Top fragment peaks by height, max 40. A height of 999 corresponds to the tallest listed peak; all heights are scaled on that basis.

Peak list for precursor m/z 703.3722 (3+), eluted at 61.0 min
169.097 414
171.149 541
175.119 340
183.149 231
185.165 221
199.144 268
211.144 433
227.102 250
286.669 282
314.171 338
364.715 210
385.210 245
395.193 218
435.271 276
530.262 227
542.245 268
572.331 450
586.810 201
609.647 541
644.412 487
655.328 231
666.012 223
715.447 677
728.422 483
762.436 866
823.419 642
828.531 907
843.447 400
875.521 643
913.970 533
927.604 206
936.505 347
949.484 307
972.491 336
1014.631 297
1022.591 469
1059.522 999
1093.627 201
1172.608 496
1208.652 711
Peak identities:
- 175.119: y1
- 435.271: y3
- 572.331: y4
- 286.669: y4++
- 728.422: y6
- 364.715: y6++
- 843.447: y7
- 972.491: y8
- 1059.522: y9
- 530.262: y9++
- 1172.608: y10
- 586.810: y10++
- 913.970: y16++
- 609.647: y16+++
- 949.484: y17++
- 211.144: b2
- 823.419: b8
- 936.505: b9
- 183.149: a2
- 169.097: internal-PA
- 227.102: internal-PE
- 395.193: internal-PAPE
- 542.245: internal-PESVE
- 655.328: internal-PESVEI
Putative IDs: {"IPAPESVEILSEN(deam)GVHFIR": "high, 99%"}
Modified residues: deamidation on N13
Monoisotopic mass: 2107.0950 Da
Explained intensity: 56%
Bond coverage: 11 of 18
From protein: CBM-cenC domain-containing protein (GPY51_23445, A0A6L9JS71)
Residues: 37-55
Order not shown by the fragments: I1-P2, P4-E8, G14-V15, F17-I18

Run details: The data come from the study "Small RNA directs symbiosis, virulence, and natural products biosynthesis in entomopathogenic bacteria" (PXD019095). Origin (species): Photorhabdus laumondii. The protein sample was treated with trypsin for digestion. Source instrument: Q Exactive.